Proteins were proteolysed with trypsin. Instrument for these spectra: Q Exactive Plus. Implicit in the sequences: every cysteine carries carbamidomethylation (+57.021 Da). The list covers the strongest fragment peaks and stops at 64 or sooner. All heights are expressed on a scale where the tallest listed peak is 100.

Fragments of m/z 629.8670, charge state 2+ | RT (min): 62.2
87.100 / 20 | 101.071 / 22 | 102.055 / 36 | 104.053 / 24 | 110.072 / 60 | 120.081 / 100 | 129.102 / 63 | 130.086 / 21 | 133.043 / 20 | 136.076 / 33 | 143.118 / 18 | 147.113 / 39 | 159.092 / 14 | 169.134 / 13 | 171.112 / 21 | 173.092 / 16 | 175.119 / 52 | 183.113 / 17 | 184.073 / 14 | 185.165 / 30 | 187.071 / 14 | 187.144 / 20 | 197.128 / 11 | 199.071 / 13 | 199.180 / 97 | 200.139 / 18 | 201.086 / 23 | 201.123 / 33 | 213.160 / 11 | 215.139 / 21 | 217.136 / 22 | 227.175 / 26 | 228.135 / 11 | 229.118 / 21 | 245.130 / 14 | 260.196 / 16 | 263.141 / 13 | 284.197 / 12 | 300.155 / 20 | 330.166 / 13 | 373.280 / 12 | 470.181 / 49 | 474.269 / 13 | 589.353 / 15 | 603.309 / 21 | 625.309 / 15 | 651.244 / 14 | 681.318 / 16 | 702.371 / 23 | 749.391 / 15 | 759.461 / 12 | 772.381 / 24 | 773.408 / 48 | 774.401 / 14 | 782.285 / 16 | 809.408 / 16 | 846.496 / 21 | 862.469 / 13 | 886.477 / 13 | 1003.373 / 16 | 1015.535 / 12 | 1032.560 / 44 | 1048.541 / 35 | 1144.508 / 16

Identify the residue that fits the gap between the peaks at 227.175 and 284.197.
The gap comes to 57.022. The residue that fits is glycine (G), residue mass 57.021.

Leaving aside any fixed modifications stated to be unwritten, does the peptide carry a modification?
Nope.

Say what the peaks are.
147.113	y1
260.196	y2
373.280	y3
589.353	y5
759.461	y7
846.496	y8
1032.560	y10
227.175	b2
284.197	b3
129.102	y1-H2O
130.086	y1-NH3
1015.535	y10-NH3
199.180	a2
300.155	int. LGE
330.166	int. ITD
102.055	Imm-E

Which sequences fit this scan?
ILGESGITDLIK (confidence 99%)

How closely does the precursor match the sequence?
m/z (calc) = 629.8663; error = +1.1 ppm.

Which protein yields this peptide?
Lactate dehydrogenase A like 6B (LDHAL6B, A0AC11ERU4), residues 343 to 354.